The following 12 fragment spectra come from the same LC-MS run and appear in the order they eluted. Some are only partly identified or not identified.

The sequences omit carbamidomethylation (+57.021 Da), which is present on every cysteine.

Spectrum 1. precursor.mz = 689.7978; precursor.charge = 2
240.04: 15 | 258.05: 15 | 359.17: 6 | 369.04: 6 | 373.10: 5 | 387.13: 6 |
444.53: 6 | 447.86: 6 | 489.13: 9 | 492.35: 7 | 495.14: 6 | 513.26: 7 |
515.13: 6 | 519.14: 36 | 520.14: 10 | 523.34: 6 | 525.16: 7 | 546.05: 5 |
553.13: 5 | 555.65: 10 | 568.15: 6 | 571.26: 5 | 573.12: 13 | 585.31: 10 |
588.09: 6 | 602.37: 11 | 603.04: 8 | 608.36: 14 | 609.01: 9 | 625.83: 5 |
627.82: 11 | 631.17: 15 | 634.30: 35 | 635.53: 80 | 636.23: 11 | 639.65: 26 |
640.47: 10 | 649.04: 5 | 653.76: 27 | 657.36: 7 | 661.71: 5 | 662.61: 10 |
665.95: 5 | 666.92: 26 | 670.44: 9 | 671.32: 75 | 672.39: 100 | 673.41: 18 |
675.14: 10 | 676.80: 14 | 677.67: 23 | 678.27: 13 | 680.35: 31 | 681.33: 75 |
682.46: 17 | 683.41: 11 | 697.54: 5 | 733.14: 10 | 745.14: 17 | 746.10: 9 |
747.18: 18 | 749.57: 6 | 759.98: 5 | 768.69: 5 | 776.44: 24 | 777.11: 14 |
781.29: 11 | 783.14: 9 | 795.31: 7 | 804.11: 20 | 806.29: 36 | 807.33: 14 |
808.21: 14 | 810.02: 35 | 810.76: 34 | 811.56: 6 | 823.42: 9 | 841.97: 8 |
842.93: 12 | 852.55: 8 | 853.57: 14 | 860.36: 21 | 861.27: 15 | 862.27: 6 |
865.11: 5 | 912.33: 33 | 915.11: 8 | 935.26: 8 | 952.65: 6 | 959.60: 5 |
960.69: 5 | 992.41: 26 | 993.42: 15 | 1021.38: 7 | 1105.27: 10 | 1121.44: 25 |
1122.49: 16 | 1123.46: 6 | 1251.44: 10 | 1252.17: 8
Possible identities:
  KEEGEGDDAWSR (99%)
Labelled peaks:
240.04 b2-18
258.05 b2
359.17 a3
387.13 b3
519.14 y4
520.14 y4 13C
573.12 b5
625.83 y11(2+)
634.30 y5
680.35 precursor-18(2+)
806.29 y7
807.33 y7 13C
860.36 b8
935.26 y8
992.41 y9
993.42 y9 13C
1121.44 y10
1122.49 y10 13C

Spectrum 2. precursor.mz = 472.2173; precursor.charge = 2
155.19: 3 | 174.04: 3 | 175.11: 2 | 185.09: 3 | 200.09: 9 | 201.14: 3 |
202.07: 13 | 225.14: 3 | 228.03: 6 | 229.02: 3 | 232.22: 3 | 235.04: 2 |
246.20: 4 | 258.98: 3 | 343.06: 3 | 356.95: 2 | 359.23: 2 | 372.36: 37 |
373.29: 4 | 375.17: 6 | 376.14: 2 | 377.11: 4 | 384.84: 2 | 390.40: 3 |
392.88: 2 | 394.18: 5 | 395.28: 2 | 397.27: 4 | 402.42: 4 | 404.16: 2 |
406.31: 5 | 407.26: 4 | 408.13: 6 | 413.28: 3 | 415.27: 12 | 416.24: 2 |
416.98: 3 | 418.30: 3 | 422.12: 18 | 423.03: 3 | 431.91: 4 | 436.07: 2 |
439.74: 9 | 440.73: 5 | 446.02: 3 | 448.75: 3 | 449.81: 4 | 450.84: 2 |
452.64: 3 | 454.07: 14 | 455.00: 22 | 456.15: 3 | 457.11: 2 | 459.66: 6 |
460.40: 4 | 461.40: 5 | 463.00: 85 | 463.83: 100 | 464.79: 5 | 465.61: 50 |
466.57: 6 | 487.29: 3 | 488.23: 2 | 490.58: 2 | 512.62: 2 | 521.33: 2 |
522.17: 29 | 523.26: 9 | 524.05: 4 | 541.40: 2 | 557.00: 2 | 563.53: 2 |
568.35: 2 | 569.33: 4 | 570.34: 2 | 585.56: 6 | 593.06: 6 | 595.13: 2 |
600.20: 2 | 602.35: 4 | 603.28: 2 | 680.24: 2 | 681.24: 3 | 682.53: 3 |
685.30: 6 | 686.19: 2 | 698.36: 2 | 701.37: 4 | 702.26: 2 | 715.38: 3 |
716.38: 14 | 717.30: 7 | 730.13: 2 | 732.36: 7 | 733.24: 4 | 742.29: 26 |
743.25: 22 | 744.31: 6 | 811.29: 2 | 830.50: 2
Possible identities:
  NSGYFEAR (99%)
Labelled peaks:
174.04 a2
185.09 b2-17
202.07 b2
246.20 y2
258.98 b3
375.17 y3
404.16 b4-18
415.27 y7(2+)
422.12 b4
423.03 b4 13C
463.00 precursor-18(2+)
522.17 y4
523.26 y4 13C
569.33 b5
570.34 b5 13C
680.24 b6-18
681.24 b6-17
685.30 y5
686.19 y5 13C
698.36 b6
742.29 y6

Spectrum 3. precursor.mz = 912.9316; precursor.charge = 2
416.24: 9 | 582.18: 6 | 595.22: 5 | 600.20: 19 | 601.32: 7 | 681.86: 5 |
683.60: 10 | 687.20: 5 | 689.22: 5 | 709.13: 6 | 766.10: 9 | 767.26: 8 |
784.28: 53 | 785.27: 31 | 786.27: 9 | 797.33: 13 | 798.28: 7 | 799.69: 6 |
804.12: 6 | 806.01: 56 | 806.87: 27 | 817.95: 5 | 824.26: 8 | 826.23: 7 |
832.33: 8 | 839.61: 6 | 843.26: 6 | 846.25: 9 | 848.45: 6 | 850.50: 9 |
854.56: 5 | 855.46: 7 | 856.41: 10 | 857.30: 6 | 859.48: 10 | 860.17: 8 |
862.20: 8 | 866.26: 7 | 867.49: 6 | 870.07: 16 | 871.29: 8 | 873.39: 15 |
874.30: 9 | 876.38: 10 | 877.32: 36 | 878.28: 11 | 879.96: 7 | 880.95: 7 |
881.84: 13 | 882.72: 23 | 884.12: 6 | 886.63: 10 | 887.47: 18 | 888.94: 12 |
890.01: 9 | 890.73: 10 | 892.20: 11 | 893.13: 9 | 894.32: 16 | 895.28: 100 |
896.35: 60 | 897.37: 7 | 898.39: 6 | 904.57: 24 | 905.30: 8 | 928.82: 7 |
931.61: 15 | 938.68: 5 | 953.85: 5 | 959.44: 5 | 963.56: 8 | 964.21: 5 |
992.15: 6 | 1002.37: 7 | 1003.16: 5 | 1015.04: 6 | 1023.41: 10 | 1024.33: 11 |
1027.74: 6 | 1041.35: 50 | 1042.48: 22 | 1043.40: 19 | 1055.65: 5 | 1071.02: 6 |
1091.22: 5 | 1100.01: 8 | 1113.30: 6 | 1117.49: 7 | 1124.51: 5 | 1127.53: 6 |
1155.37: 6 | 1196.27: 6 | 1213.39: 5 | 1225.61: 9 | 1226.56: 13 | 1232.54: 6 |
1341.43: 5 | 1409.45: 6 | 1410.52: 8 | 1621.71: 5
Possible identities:
  LTHGGENNAFPSPSPDGK (99%)
Labelled peaks:
416.24 y4
582.18 y6-18
595.22 b6
600.20 y6
601.32 y6 13C
687.20 y7
784.28 y8
785.27 y8 13C
806.01 y16(2+)
856.41 y17(2+)
876.38 b9-18
877.32 b9-17
878.28 b9-17 13C
894.32 b9
1002.37 y10
1023.41 b10-18
1024.33 b10-17
1041.35 b10
1042.48 b10 13C
1213.39 y12-17
1225.61 b12
1341.43 y13-18
1409.45 b14
1621.71 b16

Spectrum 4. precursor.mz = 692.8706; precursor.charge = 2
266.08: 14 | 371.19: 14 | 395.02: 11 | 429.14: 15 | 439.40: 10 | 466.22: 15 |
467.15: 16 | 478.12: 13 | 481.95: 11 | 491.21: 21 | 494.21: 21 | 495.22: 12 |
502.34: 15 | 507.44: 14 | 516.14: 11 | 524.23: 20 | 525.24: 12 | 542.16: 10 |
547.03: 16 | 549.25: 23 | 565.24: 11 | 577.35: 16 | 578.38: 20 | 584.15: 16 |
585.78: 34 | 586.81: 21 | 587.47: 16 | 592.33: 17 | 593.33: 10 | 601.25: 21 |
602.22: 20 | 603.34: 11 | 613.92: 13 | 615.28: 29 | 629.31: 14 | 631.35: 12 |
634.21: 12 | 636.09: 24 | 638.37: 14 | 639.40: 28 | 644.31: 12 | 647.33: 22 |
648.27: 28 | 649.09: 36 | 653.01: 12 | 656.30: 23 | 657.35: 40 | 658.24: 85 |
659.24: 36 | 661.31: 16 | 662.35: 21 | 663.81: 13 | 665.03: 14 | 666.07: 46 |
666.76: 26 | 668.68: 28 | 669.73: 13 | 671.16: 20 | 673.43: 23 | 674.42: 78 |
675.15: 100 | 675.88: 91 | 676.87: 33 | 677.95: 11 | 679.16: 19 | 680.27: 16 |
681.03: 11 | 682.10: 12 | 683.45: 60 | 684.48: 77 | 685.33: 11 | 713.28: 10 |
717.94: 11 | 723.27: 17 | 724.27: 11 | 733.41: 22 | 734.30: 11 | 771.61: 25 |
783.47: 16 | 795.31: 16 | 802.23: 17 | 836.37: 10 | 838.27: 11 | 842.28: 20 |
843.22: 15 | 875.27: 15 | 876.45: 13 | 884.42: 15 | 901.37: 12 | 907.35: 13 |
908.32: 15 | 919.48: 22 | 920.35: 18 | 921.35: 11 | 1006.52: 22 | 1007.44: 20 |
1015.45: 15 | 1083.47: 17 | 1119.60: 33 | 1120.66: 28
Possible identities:
  HQIVALAEQGYR (90%)
Labelled peaks:
266.08 b2
395.02 y3
478.12 b4
549.25 b5
644.31 b6-18
662.35 b6
683.45 precursor-18(2+)
723.27 y6
733.41 b7
734.30 b7 13C
836.37 y7
907.35 y8
1006.52 y9
1119.60 y10
1120.66 y10 13C

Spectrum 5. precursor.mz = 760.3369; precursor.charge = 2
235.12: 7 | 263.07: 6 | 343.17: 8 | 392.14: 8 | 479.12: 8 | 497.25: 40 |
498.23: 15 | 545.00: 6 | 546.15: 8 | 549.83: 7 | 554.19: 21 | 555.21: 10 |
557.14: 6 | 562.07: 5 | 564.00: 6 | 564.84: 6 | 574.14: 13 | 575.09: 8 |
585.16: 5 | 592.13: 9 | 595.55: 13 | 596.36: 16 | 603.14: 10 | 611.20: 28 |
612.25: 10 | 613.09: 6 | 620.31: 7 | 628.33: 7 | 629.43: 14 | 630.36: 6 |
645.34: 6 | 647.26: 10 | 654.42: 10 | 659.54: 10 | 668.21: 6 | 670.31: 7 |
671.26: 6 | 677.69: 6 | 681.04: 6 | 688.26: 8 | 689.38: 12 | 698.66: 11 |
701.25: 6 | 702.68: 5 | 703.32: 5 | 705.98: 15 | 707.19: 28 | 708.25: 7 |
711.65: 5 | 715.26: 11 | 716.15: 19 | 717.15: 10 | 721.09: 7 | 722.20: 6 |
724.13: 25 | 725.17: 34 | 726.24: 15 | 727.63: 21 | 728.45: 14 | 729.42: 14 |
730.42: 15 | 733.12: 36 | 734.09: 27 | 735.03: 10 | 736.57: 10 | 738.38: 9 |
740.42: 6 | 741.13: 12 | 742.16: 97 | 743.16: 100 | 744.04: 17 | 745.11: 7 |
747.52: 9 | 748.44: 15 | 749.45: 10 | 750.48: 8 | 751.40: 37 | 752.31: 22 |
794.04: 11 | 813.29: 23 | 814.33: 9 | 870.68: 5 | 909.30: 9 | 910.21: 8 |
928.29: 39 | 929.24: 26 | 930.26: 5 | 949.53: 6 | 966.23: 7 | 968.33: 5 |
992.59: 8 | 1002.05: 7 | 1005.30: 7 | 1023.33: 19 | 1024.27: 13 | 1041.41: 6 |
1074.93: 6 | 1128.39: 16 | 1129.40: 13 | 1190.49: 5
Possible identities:
  DFESLDSDGGPGPAR (99%)
Labelled peaks:
235.12 a2
263.07 b2
343.17 y3
392.14 b3
479.12 b4
497.25 y5
498.23 y5 13C
554.19 y6
555.21 y6 13C
574.14 b5-18
592.13 b5
611.20 y7
612.25 y7 13C
629.43 y13(2+)
702.68 y14(2+)
707.19 b6
726.24 y8
751.40 precursor-18(2+)
813.29 y9
814.33 y9 13C
909.30 b8
928.29 y10
929.24 y10 13C
966.23 b9
1005.30 b10-18
1023.33 b10
1024.27 b10 13C
1041.41 y11
1128.39 y12
1129.40 y12 13C

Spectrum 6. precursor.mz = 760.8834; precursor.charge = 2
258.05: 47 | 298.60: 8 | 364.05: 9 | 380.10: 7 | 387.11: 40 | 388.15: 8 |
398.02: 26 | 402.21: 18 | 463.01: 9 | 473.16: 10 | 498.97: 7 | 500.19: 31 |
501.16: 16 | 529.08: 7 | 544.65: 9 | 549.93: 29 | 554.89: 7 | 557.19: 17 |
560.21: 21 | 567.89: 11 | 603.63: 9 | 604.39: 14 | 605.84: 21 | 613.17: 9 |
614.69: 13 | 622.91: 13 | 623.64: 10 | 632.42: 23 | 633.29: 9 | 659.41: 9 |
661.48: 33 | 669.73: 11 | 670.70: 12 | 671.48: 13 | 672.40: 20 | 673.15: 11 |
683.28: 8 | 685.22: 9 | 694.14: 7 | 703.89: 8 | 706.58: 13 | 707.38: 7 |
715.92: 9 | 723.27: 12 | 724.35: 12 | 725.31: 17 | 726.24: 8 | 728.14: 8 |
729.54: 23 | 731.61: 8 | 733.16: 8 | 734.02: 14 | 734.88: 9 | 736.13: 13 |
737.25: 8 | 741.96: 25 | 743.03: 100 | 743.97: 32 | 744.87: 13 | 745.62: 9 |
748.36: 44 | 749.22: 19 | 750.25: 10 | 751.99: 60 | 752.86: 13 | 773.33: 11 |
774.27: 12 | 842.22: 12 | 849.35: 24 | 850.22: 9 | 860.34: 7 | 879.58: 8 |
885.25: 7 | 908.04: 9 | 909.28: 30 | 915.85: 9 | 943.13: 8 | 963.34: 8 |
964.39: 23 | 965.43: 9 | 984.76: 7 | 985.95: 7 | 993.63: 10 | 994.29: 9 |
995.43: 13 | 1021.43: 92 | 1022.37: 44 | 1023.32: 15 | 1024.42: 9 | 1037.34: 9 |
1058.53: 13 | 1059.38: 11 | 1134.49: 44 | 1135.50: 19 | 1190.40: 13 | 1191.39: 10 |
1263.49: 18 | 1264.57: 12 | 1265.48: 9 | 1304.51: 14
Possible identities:
  AWELGDTSTSAALAK (99%)
Labelled peaks:
258.05 b2
387.11 b3
388.15 b3 13C
402.21 y4
473.16 y5
500.19 b4
529.08 a5
557.19 b5
560.21 y6
567.89 y12(2+)
632.42 y13(2+)
661.48 y7
725.31 y14(2+)
748.36 y8
749.22 y8 13C
751.99 precursor-18(2+)
773.33 b7
842.22 b8-18
849.35 y9
850.22 y9 13C
860.34 b8
964.39 y10
965.43 y10 13C
1021.43 y11
1022.37 y11 13C
1134.49 y12
1135.50 y12 13C
1190.40 b12
1191.39 b12 13C
1263.49 y13
1264.57 y13 13C

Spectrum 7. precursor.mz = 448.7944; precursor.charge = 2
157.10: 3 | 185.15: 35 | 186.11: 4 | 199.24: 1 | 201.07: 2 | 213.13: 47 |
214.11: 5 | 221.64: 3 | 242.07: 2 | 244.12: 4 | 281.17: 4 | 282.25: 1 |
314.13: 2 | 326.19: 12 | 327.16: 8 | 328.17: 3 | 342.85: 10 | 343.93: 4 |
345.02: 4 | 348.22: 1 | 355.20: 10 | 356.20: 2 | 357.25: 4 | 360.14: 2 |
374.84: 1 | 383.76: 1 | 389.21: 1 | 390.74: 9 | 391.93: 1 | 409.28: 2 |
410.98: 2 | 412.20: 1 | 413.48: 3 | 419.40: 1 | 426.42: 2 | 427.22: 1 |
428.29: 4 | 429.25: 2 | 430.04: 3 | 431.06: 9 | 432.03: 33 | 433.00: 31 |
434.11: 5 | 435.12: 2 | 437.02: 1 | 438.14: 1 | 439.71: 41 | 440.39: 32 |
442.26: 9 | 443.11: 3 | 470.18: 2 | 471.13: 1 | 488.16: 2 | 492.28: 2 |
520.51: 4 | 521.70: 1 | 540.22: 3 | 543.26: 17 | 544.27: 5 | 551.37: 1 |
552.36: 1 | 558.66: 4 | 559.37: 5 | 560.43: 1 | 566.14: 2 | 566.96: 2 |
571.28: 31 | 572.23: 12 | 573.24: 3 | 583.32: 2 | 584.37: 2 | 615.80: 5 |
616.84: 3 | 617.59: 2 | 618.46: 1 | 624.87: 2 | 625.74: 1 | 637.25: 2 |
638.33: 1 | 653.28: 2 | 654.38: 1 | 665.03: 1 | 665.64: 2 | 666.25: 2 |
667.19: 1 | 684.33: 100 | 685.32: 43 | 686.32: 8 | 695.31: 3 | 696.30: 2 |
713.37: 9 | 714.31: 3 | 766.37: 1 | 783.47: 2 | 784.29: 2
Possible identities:
  LVIPVDLK (60%)
Labelled peaks:
185.15 a2
213.13 b2
242.07 y2-18
326.19 b3
342.85 y6(2+)
357.25 y3-18
439.71 precursor-18(2+)
571.28 y5
572.23 y5 13C
684.33 y6
685.32 y6 13C
783.47 y7

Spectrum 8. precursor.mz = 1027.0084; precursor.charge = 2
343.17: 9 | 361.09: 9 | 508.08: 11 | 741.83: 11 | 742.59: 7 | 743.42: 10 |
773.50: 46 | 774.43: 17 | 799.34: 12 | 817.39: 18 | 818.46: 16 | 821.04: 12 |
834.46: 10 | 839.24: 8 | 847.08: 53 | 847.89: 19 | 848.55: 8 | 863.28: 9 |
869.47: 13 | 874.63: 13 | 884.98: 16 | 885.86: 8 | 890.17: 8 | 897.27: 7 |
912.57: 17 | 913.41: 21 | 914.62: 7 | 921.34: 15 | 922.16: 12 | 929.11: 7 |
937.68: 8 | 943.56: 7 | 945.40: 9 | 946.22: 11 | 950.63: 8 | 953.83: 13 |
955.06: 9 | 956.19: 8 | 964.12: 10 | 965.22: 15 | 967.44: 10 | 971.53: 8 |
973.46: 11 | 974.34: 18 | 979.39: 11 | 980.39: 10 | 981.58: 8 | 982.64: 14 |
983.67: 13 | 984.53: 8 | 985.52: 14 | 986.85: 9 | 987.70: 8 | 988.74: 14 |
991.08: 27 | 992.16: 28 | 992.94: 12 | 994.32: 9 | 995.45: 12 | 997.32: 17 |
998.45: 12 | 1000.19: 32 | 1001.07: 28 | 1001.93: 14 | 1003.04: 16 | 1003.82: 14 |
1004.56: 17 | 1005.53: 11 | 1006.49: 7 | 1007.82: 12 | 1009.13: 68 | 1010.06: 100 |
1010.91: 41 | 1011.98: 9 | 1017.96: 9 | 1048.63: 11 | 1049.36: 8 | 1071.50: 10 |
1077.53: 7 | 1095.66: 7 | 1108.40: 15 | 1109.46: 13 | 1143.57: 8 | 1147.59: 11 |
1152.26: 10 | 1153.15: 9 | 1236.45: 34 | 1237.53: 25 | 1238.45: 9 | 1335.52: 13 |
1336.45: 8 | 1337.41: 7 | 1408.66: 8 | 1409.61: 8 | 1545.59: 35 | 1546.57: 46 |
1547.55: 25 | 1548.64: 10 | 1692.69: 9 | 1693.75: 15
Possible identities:
  CTVFPLVQNQQYEEVAK (90%)
Labelled peaks:
343.17 b3-18
361.09 b3
508.08 b4
773.50 y13(2+)
799.34 b7-18
817.39 b7
847.08 y14(2+)
945.40 b8
994.32 y8
1017.96 precursor-18(2+)
1108.40 y9
1236.45 y10
1237.53 y10 13C
1335.52 y11
1336.45 y11 13C
1545.59 y13
1692.69 y14

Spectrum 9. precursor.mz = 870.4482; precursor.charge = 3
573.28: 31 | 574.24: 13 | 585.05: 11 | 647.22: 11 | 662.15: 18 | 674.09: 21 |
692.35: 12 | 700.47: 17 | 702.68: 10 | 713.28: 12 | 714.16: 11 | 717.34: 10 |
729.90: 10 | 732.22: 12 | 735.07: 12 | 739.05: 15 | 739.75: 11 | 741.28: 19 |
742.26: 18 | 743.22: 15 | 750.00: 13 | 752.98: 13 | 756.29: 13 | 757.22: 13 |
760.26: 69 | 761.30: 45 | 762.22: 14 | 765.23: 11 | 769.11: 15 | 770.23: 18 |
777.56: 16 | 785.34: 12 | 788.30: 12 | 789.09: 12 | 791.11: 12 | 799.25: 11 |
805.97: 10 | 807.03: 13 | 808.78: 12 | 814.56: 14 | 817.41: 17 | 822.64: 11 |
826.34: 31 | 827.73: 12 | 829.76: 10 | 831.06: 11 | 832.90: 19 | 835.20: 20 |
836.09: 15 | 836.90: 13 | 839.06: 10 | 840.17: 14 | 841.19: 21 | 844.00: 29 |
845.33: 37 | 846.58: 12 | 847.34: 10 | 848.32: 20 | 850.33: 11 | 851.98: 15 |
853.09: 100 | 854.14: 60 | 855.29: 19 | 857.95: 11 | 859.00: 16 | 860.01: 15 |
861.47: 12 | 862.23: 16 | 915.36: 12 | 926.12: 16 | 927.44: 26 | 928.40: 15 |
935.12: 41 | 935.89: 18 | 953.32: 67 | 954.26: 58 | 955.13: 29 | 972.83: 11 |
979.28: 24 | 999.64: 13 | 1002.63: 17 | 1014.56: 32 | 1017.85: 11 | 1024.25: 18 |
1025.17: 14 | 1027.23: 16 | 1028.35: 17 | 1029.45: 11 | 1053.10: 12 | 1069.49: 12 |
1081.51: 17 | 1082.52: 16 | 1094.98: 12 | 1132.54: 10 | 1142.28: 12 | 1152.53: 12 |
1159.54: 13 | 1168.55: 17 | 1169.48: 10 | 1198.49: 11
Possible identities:
  RQFNTIPGLMEGLAKPDYATCVK (90%)
Labelled peaks:
647.22 b5
741.28 y6
760.26 b6
848.32 y15(2+)
935.12 b17(2+)
953.32 y8
1081.51 y9
1152.53 y10

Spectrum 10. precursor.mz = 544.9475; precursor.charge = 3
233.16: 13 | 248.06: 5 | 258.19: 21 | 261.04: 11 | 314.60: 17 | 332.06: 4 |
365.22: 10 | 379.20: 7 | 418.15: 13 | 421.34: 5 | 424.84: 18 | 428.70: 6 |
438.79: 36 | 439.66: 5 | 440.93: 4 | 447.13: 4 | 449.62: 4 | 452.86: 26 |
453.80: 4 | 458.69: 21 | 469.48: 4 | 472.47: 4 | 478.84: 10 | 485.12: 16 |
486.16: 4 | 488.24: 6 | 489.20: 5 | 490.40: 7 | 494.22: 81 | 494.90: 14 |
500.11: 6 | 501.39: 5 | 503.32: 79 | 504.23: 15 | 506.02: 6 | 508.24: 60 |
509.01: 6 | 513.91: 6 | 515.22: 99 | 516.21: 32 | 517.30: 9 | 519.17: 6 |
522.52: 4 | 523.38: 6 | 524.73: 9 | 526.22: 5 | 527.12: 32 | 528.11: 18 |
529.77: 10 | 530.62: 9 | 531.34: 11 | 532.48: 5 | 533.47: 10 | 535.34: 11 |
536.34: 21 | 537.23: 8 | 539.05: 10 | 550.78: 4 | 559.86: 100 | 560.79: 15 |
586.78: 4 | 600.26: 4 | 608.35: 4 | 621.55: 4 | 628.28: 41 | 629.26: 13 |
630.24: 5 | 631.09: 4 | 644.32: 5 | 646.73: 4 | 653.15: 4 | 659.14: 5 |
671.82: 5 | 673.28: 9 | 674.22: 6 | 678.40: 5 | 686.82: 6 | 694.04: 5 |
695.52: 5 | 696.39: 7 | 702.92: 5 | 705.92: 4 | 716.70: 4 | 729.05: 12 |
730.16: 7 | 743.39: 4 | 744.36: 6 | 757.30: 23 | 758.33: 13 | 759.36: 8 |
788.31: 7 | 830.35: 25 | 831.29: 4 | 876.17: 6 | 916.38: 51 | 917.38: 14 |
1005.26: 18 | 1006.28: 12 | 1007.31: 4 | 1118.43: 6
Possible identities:
  DAHIYEFELPGLTK (99%)
Labelled peaks:
248.06 y2
258.19 y5(2+)
314.60 y6(2+)
365.22 b6(2+)
379.20 y7(2+)
418.15 y4
438.79 b7(2+)
452.86 y8(2+)
494.22 b8-18(2+)
503.32 b8(2+)
508.24 y9-18(2+)
515.22 y5
516.21 y5 13C
539.05 precursor-18(3+)
559.86 b9(2+)
600.26 b5
608.35 b10(2+)
628.28 y6
629.26 y6 13C
729.05 b6
757.30 y7
758.33 y7 13C
876.17 b7
1005.26 b8
1006.28 b8 13C
1118.43 b9

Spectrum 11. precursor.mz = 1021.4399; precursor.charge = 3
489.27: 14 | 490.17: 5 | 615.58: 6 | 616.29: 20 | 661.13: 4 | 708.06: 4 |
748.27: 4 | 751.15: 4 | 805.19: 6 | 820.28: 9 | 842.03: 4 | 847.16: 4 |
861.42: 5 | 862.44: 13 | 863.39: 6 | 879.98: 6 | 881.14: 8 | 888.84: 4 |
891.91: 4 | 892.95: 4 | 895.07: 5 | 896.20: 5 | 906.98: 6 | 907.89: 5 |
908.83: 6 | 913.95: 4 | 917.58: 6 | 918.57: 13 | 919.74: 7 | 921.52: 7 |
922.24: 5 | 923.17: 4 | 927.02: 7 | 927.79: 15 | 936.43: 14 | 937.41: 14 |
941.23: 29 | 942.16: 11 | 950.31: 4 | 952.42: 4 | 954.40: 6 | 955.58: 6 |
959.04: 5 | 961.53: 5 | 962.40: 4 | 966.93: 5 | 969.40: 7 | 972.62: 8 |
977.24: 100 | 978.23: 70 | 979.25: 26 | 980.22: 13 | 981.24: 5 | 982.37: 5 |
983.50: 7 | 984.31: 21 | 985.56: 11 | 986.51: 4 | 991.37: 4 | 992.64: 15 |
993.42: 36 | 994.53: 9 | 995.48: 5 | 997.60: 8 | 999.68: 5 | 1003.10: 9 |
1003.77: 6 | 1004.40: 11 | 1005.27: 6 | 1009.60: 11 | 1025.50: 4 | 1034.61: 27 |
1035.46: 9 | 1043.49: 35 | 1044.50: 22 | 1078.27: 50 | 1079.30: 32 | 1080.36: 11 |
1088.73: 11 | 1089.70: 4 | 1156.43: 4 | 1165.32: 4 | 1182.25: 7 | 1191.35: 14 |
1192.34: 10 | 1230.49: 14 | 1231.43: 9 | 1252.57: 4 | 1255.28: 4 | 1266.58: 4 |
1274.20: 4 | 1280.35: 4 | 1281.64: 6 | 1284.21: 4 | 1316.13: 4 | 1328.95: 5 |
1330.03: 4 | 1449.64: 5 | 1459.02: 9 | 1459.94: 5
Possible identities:
  MSLWYEHMGMLDDDFLTPESEECVK (99%)
Labelled peaks:
489.27 y8(2+)
751.15 y6
805.19 b13(2+)
936.43 b15(2+)
977.24 y8
978.23 y8 13C
992.64 y17(2+) or b16(2+)
1043.49 b17(2+)
1078.27 y9 or b8
1191.35 y10 or y20(2+)
1459.02 b24(2+)

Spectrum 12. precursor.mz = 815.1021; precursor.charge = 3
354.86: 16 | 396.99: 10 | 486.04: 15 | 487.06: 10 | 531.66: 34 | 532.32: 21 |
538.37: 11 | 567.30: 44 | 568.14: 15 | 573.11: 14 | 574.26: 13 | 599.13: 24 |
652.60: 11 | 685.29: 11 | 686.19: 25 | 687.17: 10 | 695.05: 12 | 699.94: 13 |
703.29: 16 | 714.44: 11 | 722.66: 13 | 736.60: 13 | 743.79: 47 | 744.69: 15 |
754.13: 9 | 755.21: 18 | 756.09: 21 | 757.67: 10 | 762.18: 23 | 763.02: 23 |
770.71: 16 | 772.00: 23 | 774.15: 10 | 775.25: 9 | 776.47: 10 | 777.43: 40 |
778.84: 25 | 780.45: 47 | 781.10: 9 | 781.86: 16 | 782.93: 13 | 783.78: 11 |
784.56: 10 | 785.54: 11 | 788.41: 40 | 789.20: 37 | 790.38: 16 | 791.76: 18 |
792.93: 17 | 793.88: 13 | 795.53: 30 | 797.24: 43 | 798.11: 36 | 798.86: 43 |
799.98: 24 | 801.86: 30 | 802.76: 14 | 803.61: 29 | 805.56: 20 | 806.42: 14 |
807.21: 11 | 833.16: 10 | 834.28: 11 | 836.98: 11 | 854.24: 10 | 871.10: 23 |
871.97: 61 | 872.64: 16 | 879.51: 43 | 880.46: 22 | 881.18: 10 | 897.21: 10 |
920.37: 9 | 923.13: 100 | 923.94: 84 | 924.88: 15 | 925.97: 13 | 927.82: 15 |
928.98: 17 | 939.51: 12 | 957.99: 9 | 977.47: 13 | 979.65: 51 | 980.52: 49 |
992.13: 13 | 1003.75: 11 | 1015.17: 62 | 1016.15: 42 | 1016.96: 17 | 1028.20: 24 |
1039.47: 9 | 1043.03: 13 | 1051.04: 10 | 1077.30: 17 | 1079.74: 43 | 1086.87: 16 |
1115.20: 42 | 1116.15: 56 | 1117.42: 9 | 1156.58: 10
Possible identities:
  DVAEAISFSNLYAPEHLIINVK (99%)
Labelled peaks:
567.30 y10(2+)
686.19 b7
687.17 b7 13C
743.79 y20(3+)
795.53 b15-18(2+)
879.51 y15(2+)
920.37 b9
923.13 y16(2+)
979.65 y17(2+)
1015.17 y18(2+)
1079.74 y19(2+)
1115.20 y20(2+)

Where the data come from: The peptides result from digestion with trypsin. The method of fragmentation was CID. Low-resolution MS/MS; allow 0.5 m/z on fragment masses.